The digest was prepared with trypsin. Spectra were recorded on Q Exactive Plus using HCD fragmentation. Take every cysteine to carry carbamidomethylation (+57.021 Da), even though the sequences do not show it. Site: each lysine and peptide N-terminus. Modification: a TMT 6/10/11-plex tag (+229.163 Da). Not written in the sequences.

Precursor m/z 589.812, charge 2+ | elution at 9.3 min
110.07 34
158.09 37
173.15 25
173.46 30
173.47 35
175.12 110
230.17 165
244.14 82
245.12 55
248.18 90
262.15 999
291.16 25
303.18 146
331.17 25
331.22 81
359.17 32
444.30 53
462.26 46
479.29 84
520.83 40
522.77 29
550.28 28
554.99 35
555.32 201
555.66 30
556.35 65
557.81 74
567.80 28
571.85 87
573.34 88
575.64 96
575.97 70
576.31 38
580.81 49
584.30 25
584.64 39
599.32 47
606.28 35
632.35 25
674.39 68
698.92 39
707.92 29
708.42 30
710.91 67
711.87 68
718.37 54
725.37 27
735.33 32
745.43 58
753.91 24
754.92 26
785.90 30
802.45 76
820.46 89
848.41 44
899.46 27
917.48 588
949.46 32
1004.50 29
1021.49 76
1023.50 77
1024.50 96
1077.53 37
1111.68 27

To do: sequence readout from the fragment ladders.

The precursor ion at m/z 589.812 carries charge 2+, so its neutral mass is 1177.609 Da.

y series, reading in from the C-terminus, initial value water plus a proton (19.018):
y1 175.12: +156.10 = R
y2 262.15: +87.03 = S
y ion 606.28: +344.13 = an unresolved gap
y ion 735.33: +129.05 = E
y ion 848.41: +113.08 = L/I
Between the last y ion and the whole peptide (MH+): 330.21 = T with the terminal +229.16

b series, N-terminal end first, starting from the mass of a proton (1.007):
b1 331.22: +330.21 = T with the terminal +229.16
b2 444.30: +113.08 = L/I
b3 573.34: +129.04 = E
b4 674.39: +101.05 = T
b5 745.43: +71.04 = A
b6 802.45: +57.02 = G
b7 917.48: +115.03 = perhaps D
b8 1004.50: +87.02 = S
Going from the last b ion to the whole peptide (MH+ minus water): 156.11 = R

Putting the steps together: TLETAG<gap 115.03>SR. This is not a full sequence. L stands for leucine or isoleucine, which have the same mass.

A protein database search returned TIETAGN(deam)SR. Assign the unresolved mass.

N(deam) weighs 115.027, for the gap of 115.03.
The whole peptide comes to 1177.614 Da, against 1177.609 measured.

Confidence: 99%
What each peak is: 175.12 is y1+ +R, 262.15 is y2+ +S, 606.28 is y6+, 735.33 is y7+ +E, 848.41 is y8+ +I, 331.22 is b1+ +T, 444.30 is b2+ +I, 573.34 is b3+ +E, 674.39 is b4+ +T, 745.43 is b5+ +A, 802.45 is b6+ +G, 917.48 is b7+ +N(deam), 1004.50 is b8+ +S, 158.09 is y1-NH3+, 244.14 is y2-H2O+, 245.12 is y2-NH3+, 359.17 is y3-H2O+, 899.46 is b7-H2O+, 580.81 is p-H2O++, 230.17 is tag ion